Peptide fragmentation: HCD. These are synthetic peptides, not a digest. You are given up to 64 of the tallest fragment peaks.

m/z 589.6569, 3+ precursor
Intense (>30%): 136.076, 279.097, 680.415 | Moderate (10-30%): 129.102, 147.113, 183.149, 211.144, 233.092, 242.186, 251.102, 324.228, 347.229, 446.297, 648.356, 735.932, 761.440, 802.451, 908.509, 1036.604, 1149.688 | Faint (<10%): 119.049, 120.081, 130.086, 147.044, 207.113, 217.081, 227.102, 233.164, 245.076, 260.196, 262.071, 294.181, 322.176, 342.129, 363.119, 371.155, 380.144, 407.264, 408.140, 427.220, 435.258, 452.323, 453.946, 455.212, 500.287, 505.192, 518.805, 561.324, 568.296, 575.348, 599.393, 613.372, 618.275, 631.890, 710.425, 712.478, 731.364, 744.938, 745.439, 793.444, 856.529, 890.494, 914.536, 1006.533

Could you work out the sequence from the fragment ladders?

Given a precursor m/z of 589.6569 and a charge of 3+, the neutral mass equals 1765.949 Da.

Starting from water plus a proton (19.018), the y series reads from the C-terminus:
y1 147.113: +128.095 = K
y2 260.196: +113.083 = L/I
y3 347.229: +87.033 = S
y4 446.297: +99.068 = V
y5 561.324: +115.027 = D
y6 648.356: +87.032 = S
y7 761.440: +113.084 = L/I
y8 908.509: +147.069 = F
y9 1036.604: +128.095 = K
y10 1149.688: +113.084 = L/I
Beyond the last y ion, up to the whole peptide (MH+): 617.27 = residues left unassigned

b ladder (N-terminus first), start = proton (1.007):
b2 279.097: +278.090 = a gap that may be D + Y, or F + M, or M + M(+15.99) (this step gives no order)
b3 408.140: +129.043 = E
b4 505.192: +97.052 = P
b5 618.275: +113.083 = L/I
b6 731.364: +113.089 = L/I
b8 1006.533: +275.169 = a gap that may be F + K (this step gives no order)

Together the steps give {278.090}EPLLKFLSDVSLK, with each open stretch written as its mass. Each L may be isoleucine.

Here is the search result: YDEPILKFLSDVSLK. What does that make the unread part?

YD accounts for the 278.090 gap (calc. 278.090).
The peptide's calculated mass is 1765.950 Da.

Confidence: 0.99
Annotated peaks: {"136.076": "imm(Y)", "279.097": "b2", "680.415": "y12^2+", "908.509": "y8", "251.102": "a2", "648.356": "y6", "129.102": "y1-18", "211.144": "int. PI", "802.451": "y14^2+", "735.932": "y13-18^2+", "183.149": "int. PI-28", "446.297": "y4", "761.440": "y7", "1036.604": "y9", "347.229": "y3", "242.186": "y2-18", "324.228": "int. PIL", "1149.688": "y10", "147.113": "y1", "245.076": "int. DE", "260.196": "y2", "120.081": "imm(F)", "575.348": "y10^2+", "408.140": "b3", "745.439": "y13^2+ iso1", "744.938": "y13^2+", "518.805": "y9^2+", "342.129": "int. DEP", "561.324": "y5", "455.212": "int. DEPI", "130.086": "y1-17", "452.323": "int. PILK", "453.946": "y12^3+", "631.890": "y11^2+", "890.494": "y8-18", "505.192": "b4", "599.393": "int. PILKF", "217.081": "int. DE-28", "380.144": "a3", "712.478": "int. PILKFL", "793.444": "y14-18^2+", "618.275": "b5", "227.102": "int. EP", "731.364": "b6", "1006.533": "b8"}